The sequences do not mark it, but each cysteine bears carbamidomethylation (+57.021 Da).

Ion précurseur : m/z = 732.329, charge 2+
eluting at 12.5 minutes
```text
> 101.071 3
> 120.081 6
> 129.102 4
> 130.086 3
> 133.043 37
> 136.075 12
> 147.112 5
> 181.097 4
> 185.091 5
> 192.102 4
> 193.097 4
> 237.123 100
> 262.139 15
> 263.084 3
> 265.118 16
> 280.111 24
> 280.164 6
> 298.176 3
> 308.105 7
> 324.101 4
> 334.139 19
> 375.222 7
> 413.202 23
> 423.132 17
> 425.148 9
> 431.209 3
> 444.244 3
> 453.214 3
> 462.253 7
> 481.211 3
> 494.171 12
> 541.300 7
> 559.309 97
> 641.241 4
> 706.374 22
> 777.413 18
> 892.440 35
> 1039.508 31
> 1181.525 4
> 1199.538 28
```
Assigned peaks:
imm(F)	120.08
y1-H2O+	129.10
y1-NH3+	130.09
imm(C(cam))	133.04
imm(Y)	136.08
y1+	147.11
int(PS)	185.09
a2+	237.12
y2+	262.14
b2+	265.12
int(CF-CO)	280.11
int(PSI-H2O)	280.16
int(PSI)	298.18
int(CF)	308.11
int(YC)	324.10
int(FDA)	334.14
y3+	375.22
int(PSID)	413.20
int(CFD)	423.13
b3+	425.15
y4-H2O+	444.24
y4+	462.25
int(FDAF)	481.21
int(CFDA)	494.17
y5-H2O+	541.30
y5+	559.31
y6+	706.37
y7+	777.41
y8+	892.44
y9+	1039.51
y10-H2O+	1181.53
y10+	1199.54
Candidate sequences:
  TYCFDAFPSIDK - confident
Mods: only the fixed ones; Matched intensity: 95%; Backbone bonds with an ion: 10 of 11; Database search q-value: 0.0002; Precursor neutral mass: 1462.643 Da; Residues the ladder does not order: T1-Y2

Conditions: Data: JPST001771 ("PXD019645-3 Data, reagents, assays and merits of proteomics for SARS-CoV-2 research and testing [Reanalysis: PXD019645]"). Recorded for this sample: material: cells. Digested with trypsin. The data come from Orbitrap Fusion Lumos.